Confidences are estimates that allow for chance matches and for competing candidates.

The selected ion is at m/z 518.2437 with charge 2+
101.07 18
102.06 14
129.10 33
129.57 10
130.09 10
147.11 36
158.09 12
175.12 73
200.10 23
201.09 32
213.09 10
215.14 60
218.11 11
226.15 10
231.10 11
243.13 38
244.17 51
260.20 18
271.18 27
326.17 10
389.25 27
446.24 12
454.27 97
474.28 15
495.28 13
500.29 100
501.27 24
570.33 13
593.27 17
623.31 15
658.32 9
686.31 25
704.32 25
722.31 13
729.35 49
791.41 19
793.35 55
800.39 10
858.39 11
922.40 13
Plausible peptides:
1. LEAEM[Oxidation]EAAR (0.99)
Modifications: oxidation on M5 | Chemical formula: C41H70N12O17S | Theoretical neutral mass: 1034.4703 Da | Precursor error: +2.5 ppm | Matched intensity: 35% | Bond coverage: 6 of 8 | Observed mass: 1034.473 Da
Peak annotations:
102.06: imm. E
158.09: y1-NH3
175.12: y1
215.14: a2
243.13: b2
446.24: y4
593.27: y5
658.32: y6-CH4SO
722.31: y6
729.35: y7-CH4SO
793.35: y7
858.39: y8-CH4SO
922.40: y8

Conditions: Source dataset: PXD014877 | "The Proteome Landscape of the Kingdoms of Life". Experimental condition: organism: Gallus gallus; fraction: high-pH fraction 7. Enzymatic digestion was performed using trypsin. Acquisition: HCD on Q Exactive.